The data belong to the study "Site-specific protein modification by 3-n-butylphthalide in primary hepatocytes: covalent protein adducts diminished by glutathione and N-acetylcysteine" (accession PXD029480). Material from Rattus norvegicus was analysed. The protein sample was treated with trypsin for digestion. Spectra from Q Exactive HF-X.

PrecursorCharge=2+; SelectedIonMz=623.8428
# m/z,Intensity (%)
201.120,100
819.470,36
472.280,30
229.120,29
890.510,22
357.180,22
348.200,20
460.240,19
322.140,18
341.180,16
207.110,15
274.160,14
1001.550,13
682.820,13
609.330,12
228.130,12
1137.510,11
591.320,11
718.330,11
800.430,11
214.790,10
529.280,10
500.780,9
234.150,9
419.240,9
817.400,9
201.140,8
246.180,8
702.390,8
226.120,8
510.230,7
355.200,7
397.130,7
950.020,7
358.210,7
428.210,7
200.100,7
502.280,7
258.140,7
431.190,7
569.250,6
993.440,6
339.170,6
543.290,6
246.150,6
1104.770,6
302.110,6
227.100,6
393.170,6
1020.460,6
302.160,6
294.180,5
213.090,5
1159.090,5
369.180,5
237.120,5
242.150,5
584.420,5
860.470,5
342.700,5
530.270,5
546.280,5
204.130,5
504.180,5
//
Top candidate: unassigned
Neutral mass: 1245.671 Da